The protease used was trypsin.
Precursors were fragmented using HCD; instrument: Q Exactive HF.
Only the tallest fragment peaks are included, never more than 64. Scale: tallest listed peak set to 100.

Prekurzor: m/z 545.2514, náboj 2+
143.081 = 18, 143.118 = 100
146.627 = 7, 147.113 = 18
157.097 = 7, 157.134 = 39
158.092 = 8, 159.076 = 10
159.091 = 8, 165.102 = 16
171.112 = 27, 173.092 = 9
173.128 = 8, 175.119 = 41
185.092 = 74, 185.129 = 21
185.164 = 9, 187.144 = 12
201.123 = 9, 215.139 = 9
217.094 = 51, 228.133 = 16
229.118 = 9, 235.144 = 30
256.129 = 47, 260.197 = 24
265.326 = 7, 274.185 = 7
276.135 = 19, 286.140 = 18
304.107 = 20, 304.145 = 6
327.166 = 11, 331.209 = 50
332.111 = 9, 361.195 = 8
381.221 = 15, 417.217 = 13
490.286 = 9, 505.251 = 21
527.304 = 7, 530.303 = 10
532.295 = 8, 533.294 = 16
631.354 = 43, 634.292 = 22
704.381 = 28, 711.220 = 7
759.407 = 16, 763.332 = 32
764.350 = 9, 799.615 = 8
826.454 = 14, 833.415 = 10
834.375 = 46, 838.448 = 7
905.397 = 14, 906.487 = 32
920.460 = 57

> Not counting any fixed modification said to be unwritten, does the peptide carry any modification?
Yes, the peptide is modified: acetylation on the N-terminus.

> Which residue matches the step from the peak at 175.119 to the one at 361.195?
The distance between the peaks is 186.076, which fits the residue mass of tryptophan (W), 186.079.

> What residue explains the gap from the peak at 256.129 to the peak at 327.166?
gap=71.037; residue=alanine (A); residue mass=71.037

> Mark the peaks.
157.097 = a2, 158.092 = y1-NH3, 159.091 = immonium W, 175.119 = y1, 185.092 = b2, 228.133 = a3, 256.129 = b3, 327.166 = b4, 361.195 = y2, 505.251 = y4, 634.292 = y5, 763.332 = y6, 834.375 = y7

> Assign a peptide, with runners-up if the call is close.
[+42.0106]-AAAAEESGWR
Posterior probability: 99%
Next best: none in contention
Likely interfering peptide: AIFQTIQNR (2+, m/z 545.80): 185.129 = b2, 417.217 = y3, 530.303 = y4, 631.354 = y5, 759.407 = y6